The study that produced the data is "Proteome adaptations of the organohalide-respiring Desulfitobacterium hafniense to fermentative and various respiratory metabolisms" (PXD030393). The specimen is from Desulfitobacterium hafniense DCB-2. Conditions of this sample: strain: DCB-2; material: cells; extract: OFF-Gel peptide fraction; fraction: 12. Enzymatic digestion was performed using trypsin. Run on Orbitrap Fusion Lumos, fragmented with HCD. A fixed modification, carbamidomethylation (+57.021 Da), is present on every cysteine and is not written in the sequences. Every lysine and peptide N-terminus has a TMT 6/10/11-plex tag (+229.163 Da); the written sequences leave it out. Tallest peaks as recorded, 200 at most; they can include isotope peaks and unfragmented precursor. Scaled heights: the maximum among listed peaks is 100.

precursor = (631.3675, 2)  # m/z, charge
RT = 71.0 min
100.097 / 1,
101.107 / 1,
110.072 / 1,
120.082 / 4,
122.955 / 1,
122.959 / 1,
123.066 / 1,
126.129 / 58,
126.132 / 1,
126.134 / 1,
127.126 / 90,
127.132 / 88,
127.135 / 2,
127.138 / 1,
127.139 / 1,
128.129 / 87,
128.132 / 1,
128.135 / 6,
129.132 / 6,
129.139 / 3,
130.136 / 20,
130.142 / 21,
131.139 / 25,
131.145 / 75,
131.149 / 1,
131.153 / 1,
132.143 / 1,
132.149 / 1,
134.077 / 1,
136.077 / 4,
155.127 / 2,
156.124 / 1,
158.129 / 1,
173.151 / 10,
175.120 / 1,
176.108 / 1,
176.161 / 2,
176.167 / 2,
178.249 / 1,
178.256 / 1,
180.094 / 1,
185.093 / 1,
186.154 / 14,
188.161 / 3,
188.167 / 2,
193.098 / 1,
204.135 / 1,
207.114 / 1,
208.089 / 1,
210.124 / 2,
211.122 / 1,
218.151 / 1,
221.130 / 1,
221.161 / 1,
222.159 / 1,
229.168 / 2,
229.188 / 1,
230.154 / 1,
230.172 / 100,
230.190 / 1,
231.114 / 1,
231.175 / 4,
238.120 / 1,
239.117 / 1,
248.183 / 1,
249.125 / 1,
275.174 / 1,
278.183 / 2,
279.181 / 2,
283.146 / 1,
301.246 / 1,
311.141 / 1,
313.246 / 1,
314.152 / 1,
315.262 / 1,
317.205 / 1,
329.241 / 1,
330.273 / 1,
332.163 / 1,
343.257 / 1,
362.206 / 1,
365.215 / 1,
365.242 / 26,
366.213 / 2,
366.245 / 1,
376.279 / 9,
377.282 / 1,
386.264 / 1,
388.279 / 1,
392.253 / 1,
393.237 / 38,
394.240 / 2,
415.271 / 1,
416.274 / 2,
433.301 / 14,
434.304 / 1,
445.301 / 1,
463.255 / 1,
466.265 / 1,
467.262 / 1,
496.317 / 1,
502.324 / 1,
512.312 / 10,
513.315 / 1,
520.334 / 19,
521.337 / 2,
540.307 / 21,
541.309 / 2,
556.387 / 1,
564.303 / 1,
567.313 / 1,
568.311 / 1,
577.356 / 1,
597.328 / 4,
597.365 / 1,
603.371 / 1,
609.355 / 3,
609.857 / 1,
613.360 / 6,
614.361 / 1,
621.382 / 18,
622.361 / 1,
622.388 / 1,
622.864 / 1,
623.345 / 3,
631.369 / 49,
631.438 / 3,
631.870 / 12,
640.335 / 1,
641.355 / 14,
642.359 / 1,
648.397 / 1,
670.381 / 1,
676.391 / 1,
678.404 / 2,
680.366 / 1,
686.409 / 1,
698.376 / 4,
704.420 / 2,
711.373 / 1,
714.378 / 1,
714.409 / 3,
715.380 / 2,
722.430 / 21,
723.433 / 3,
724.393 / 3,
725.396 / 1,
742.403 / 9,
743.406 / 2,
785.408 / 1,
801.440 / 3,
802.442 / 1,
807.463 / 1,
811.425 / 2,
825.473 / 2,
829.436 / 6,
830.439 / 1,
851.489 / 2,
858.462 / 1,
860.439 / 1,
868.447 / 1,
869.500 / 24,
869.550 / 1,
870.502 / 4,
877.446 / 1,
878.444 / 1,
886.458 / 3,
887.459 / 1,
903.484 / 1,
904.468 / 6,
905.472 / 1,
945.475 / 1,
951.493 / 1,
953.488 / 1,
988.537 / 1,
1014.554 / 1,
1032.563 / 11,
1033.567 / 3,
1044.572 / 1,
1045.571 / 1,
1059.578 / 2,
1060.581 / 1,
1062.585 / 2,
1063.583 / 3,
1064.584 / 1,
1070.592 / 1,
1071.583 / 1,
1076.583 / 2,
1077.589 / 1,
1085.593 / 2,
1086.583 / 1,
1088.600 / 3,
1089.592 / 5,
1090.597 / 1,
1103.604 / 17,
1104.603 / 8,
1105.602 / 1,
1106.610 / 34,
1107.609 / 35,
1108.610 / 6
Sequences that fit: {"YFTTSGK": "99%"}
Modified residues: only the fixed ones
Elemental formula: C53[13C]8H94N10[15N]2O16
Matched intensity: 77%
Bond coverage: 6 of 6
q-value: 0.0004
Species: Desulfitobacterium hafniense
Observed mass: 1260.720 Da
Residues whose order the peaks leave open: none
Ions assigned: 230.172 is cleaved tag, 127.126 is reporter ion, 127.132 is reporter ion, 128.129 is reporter ion, 131.145 is reporter ion, 126.129 is reporter ion, 631.369 is prec++, 393.237 is b1, 365.242 is a1, 131.139 is reporter ion, 869.500 is y6, 540.307 is b2, 130.142 is reporter ion, 722.430 is y5, 130.136 is reporter ion, 520.334 is y3, 621.382 is y4, 641.355 is b3, 433.301 is y2, 631.870 is prec++ iso1, 512.312 is a2, 376.279 is y1, 742.403 is b4, 128.135 is reporter ion, 613.360 is a3, 829.436 is b5, 129.132 is reporter ion, 136.077 is imm. Y, 231.175 is cleaved tag iso1, 870.502 is y6 iso1, 120.082 is imm. F, 724.393 is b4-H2O, 886.458 is b6, 723.433 is y5 iso1, 623.345 is b3-H2O, 714.409 is a4, 801.440 is a5, 129.139 is reporter ion, 394.240 is b1 iso1, 811.425 is b5-H2O, 416.274 is y2-NH3, 541.309 is b2 iso1, 704.420 is y5-H2O, 851.489 is y6-H2O, 127.135 is reporter ion, 521.337 is y3 iso1, 743.406 is b4 iso1, 249.125 is int. FT, 513.315 is a2 iso1, 127.138 is reporter ion, 642.359 is b3 iso1, 603.371 is y4-H2O, 231.114 is int. FT-H2O, 366.245 is a1 iso1, 502.324 is y3-H2O, 131.149 is reporter ion, 868.447 is b6-H2O, 622.361 is prec-H2O++, 830.439 is b5 iso1, 221.130 is int. FT-CO, 434.304 is y2 iso1, 622.388 is y4 iso1, 126.132 is reporter ion, 128.132 is reporter ion, 126.134 is reporter ion, 725.396 is b4-H2O iso1, 127.139 is reporter ion, 802.442 is a5 iso1, 858.462 is a6, 377.282 is y1 iso1, 887.459 is b6 iso1, 614.361 is a3 iso1, 622.864 is prec-H2O++ iso1